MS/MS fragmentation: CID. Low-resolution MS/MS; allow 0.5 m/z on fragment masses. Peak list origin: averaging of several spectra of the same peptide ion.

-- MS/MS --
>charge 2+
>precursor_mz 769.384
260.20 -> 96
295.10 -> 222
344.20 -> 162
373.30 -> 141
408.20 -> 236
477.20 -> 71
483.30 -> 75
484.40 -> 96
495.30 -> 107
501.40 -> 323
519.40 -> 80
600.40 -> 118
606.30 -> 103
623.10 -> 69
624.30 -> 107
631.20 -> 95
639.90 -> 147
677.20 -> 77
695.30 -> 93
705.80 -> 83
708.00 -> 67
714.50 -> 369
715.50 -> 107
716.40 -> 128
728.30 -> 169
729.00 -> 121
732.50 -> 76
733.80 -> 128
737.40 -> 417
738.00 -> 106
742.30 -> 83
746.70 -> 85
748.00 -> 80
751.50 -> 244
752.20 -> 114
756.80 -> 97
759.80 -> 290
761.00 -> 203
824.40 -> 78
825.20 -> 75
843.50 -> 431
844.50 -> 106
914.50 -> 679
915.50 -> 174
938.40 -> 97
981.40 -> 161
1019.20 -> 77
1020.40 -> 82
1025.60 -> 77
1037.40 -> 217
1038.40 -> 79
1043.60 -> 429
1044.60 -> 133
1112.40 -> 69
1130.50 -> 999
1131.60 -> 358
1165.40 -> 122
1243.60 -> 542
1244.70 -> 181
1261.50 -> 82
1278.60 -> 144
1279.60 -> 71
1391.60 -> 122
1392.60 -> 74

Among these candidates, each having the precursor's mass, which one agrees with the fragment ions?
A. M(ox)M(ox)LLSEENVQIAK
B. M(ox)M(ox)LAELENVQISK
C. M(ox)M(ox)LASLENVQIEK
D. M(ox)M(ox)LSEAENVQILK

D
Ion types: b and y; matched: 6 for A, 5 for B, 5 for C and 21 for D.

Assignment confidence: 99%
Ion assignments:
260.20: y2
373.30: y3
501.40: y4
600.40: y5
714.50: y6
843.50: y7
914.50: y8
1043.60: y9
1130.50: y10
1243.60: y11
295.10: b2
408.20: b3
495.30: b4
624.30: b5
695.30: b6
824.40: b7
938.40: b8
1037.40: b9
1165.40: b10
1278.60: b11
1391.60: b12
483.30: y4-H2O
484.40: y4-NH3
1025.60: y9-H2O
477.20: b4-H2O
606.30: b5-H2O
677.20: b6-H2O
1020.40: b9-NH3
1261.50: b11-NH3
715.50: y6 M+1
844.50: y7 M+1
915.50: y8 M+1
1038.40: b9 M+1
1044.60: y9 M+1
1131.60: y10 M+1
1244.70: y11 M+1
1279.60: b11 M+1
1392.60: b12 M+1